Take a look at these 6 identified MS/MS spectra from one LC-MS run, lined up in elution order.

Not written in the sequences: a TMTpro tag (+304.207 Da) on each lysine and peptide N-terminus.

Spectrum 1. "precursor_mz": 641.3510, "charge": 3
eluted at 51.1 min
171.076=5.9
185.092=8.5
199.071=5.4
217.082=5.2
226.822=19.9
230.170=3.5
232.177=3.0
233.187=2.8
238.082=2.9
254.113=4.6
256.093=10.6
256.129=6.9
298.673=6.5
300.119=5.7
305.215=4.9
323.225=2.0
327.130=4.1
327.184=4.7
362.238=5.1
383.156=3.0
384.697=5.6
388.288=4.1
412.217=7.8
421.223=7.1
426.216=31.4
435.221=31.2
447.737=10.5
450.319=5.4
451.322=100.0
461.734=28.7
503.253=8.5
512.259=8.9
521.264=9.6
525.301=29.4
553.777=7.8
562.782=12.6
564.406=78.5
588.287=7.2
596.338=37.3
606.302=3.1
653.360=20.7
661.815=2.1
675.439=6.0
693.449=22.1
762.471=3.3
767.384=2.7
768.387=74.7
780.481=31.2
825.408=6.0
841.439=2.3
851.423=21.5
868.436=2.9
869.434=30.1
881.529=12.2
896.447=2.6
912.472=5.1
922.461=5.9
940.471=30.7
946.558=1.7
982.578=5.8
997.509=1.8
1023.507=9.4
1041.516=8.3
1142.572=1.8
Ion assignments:
199.071  DT-H2O internal
217.082  DT internal
305.215  tag ion
362.238  b1
451.322  y1
525.301  b2
564.406  y2
596.338  b3
653.360  b4
675.439  y3-H2O
693.449  y3
762.471  y4-H2O
768.387  b5
780.481  y4
841.439  a6
851.423  b6-H2O
869.434  b6
881.529  y5
912.472  a7
922.461  b7-H2O
940.471  b7
982.578  y6
1023.507  b8-H2O
1041.516  b8
1142.572  b9
Peptide call: GYAGDTATTSEIK
Conf.: 0.99
Alternatives: nothing close

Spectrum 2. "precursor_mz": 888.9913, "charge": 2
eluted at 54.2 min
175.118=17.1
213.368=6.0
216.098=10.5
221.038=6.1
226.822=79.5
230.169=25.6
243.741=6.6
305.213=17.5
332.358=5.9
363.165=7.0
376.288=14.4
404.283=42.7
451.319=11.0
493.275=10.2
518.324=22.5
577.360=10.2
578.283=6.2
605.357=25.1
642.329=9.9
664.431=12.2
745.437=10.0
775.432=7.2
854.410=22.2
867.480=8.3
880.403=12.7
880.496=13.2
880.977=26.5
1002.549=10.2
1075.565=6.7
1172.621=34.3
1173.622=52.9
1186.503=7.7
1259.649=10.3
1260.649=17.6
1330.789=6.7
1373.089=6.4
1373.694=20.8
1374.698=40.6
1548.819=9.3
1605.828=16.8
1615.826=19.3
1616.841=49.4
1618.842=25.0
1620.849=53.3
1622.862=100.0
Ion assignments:
175.118  y1
305.213  tag ion
376.288  a1
404.283  b1
518.324  b2
577.360  a3
605.357  b3
775.432  y7
1002.549  b8
1075.565  y11
1172.621  y12
1259.649  y13
1373.694  y14
Peptide call: VNSPGGSVTASEVIR
Conf.: 0.90
Alternatives: nothing close

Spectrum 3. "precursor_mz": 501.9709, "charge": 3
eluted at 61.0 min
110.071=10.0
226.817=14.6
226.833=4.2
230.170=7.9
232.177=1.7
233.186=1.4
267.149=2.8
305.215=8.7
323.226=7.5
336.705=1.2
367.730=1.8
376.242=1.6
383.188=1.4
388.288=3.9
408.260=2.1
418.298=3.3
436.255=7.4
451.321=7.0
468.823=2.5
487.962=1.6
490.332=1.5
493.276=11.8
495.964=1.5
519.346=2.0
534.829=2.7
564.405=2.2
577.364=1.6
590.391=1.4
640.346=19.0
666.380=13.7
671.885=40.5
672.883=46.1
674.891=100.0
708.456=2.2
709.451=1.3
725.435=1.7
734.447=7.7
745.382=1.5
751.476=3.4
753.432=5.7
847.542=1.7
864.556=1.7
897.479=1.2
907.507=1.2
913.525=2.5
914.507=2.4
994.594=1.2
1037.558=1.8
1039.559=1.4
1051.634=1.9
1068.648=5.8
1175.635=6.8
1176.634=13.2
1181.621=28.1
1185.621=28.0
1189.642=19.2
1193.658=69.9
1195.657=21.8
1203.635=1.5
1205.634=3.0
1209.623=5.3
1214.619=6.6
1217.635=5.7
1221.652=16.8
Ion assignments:
305.215  tag ion
367.730  y4-NH3++
376.242  y4++
408.260  a1
436.255  b1
493.276  b2
495.964  prec-H2O+++
534.829  y7++
590.391  y2-NH3
640.346  b3
725.435  a4
734.447  y4-NH3
751.476  y4
753.432  b4
847.542  y5-NH3
864.556  y5
897.479  b6
994.594  y6-NH3
1051.634  y7-NH3
1068.648  y7
Peptide call: MGFLSGKR
Conf.: 0.90
Alternatives: nothing close

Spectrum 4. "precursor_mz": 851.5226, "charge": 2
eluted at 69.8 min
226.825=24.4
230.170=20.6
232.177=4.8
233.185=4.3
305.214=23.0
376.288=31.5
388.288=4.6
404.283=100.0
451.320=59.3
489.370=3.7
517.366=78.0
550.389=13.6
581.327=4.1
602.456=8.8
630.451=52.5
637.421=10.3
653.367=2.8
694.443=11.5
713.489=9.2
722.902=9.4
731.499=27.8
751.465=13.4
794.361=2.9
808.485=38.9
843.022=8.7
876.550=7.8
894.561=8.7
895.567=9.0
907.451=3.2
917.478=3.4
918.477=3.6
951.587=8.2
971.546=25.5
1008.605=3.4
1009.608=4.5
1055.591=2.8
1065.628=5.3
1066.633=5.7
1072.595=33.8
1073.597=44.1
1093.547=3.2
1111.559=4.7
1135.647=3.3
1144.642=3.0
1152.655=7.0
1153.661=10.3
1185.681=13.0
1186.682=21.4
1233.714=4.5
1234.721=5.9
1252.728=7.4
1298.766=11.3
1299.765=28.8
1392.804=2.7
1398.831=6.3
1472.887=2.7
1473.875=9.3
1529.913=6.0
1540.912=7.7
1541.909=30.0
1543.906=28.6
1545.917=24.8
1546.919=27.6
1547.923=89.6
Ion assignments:
305.214  tag ion
376.288  a1
404.283  b1
451.320  y1
489.370  a2
517.366  b2
550.389  y2
602.456  a3
630.451  b3
637.421  y3
694.443  y4
713.489  b4-H2O
731.499  b4
751.465  y5
808.485  y6
876.550  b5-H2O
894.561  b5
895.567  b5 iso1
951.587  b6
971.546  y7
1008.605  b7
1065.628  b8
1066.633  b8 iso1
1072.595  y8
1073.597  y8 iso1
1152.655  b9
1185.681  y9
1233.714  b10-H2O
1234.721  b10-H2O iso1
1298.766  y10
Peptide call: VLITYGGGSVK
Conf.: 0.99
Alternatives: nothing close

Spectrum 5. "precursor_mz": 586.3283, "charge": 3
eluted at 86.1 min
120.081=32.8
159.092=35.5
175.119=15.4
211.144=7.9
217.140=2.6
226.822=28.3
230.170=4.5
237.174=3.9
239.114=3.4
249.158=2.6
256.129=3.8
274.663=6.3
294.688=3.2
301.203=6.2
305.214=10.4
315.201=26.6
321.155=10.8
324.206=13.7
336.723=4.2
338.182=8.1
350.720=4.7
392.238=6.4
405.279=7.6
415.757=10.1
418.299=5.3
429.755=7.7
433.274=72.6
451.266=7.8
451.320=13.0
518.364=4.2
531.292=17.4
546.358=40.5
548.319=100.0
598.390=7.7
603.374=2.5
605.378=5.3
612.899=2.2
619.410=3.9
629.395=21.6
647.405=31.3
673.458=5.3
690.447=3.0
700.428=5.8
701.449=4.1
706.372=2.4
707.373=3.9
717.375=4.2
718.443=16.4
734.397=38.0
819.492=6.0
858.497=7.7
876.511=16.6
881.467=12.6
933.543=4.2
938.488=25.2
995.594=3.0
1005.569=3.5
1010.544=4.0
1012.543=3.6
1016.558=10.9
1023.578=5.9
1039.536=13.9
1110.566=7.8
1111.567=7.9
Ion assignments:
120.081  immonium F
159.092  immonium W
175.119  y1
211.144  PL internal
274.663  y4++
305.214  tag ion
321.155  y2-NH3
338.182  y2
405.279  a1
433.274  b1
451.266  y3
518.364  a2
531.292  y4-NH3
546.358  b2
548.319  y4
619.410  a3
629.395  b3-H2O
647.405  b3
690.447  a4
700.428  b4-H2O
717.375  y5-NH3
718.443  b4
734.397  y5
819.492  b5
858.497  b6-H2O
876.511  b6
881.467  y6
938.488  y7
1005.569  b7-H2O
1023.578  b7
1039.536  y8
1110.566  y9
1111.567  y9 iso1
Peptide call: QLTATGFWPLYR
Conf.: 0.99
Alternatives: nothing close

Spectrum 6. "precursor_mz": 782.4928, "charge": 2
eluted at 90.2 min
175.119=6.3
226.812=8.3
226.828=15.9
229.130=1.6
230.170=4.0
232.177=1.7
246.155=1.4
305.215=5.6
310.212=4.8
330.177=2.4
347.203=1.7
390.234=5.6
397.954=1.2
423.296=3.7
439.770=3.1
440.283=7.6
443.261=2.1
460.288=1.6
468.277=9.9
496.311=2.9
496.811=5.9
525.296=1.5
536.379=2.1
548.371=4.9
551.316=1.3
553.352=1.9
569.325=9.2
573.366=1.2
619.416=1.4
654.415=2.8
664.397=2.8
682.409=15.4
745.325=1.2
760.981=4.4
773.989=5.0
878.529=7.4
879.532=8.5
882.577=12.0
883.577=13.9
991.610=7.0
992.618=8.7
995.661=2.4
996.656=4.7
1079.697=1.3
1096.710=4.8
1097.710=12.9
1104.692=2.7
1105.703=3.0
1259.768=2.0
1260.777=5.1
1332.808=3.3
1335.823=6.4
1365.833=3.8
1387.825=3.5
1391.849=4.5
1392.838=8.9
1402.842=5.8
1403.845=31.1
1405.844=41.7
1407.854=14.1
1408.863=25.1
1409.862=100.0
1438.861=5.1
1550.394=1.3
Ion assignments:
175.119  y1
229.130  y2-NH3
246.155  y2
305.215  tag ion
310.212  LPV internal
330.177  y3-NH3
347.203  y3
423.296  LPVL internal
440.283  a1
443.261  y4-NH3
460.288  y4
468.277  b1
536.379  PVLIL internal
551.316  b2-H2O
569.325  b2
573.366  y5
654.415  a3
664.397  b3-H2O
682.409  b3
878.529  b5
882.577  y8
991.610  b6
992.618  b6 iso1
995.661  y9
1096.710  y10
1104.692  b7
1105.703  b7 iso1
Peptide call: YTLPVLILTAR
Conf.: 0.99
Alternatives: nothing close

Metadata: Digestion enzyme: trypsin. The instrument in this experiment was Orbitrap Fusion Lumos.